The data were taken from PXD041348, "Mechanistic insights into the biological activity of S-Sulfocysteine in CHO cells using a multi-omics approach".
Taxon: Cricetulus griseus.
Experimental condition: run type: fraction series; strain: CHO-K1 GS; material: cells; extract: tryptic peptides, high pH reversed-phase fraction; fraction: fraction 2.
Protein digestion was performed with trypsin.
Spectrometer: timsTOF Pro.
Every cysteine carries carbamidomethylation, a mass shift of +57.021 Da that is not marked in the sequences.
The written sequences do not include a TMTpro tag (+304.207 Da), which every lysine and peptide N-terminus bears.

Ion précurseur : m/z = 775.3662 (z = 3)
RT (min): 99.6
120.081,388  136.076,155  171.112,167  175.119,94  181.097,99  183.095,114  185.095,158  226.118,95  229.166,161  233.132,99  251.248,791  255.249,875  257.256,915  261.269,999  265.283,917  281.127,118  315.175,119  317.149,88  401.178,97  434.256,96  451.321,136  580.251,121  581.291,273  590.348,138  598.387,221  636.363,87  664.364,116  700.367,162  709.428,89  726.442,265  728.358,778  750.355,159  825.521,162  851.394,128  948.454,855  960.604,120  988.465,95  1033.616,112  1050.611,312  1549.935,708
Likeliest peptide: EM[+15.9949]FPYEASTPTGISASCR (prob. 99%)
Calculated mass: 2323.0785 Da | Mass error: -0.8 ppm
Fragment matches: y1 (175.119) | y5 (580.251) | y7 (750.355) | y8 (851.394) | y9 (948.454) | b1 (434.256) | b2 (581.291) | b3 (728.358) | b5 (988.465) | b3-CH4SO (664.364) | a3 (700.367) | immonium F (120.081) | immonium Y (136.076)